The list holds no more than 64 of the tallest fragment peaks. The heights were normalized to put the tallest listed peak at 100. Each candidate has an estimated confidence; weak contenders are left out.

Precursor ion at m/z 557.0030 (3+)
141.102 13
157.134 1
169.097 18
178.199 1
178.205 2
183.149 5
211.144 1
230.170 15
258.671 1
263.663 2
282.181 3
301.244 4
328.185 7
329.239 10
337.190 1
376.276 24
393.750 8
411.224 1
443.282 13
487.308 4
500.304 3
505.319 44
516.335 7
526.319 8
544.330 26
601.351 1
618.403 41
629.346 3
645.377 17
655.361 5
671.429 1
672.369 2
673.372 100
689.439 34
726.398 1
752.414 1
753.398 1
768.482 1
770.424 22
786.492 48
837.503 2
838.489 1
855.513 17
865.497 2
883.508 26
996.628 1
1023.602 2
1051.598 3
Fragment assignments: b4 at 673.37, y5 at 786.49, y2 at 505.32, y3 at 618.40, y4 at 689.44, b6 at 883.51, b3 at 544.33, y1 at 376.28, b5 at 770.42, internal PA at 169.10, a4 at 645.38, a6 at 855.51, tag ion at 230.17, internal PA-CO at 141.10, b2 at 443.28, b1 at 329.24, y5 2+ at 393.75, b3-H2O at 526.32, a3 at 516.34, b4-H2O at 655.36, internal PL-CO at 183.15, y2-H2O at 487.31, a1 at 301.24, internal LPA at 282.18, b8 at 1051.60, b6-H2O at 865.50, a8 at 1023.60, b5-NH3 at 753.40, y4-H2O at 671.43, internal PAIE at 411.22, y5-H2O at 768.48, internal PL at 211.14, y7 at 996.63, b5-H2O at 752.41
First choice: (+229.16)-VNTEPLPAIEK(+229.16)
Match confidence: high, 99%
Not ruled out: none found
PTMs: a TMT 6/10/11-plex tag on the N-terminus and a TMT 6/10/11-plex tag on K11
Mass error: +0.5 ppm
Share of listed intensity explained: 95%
Bond coverage: 10 of 10
Neutral mass: 1667.987 Da

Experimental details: The sample derives from Mus musculus. Experimental condition: run type: fraction series; material: liver; genotype: Hlcs floxed; time: 24 h fasted; tmt mix: eGFP-injected control and iCre-injected Hlcs liver knockout; fraction: 3. Digestion: trypsin. Fragmentation was carried out by HCD, with Orbitrap Fusion Lumos as the instrument.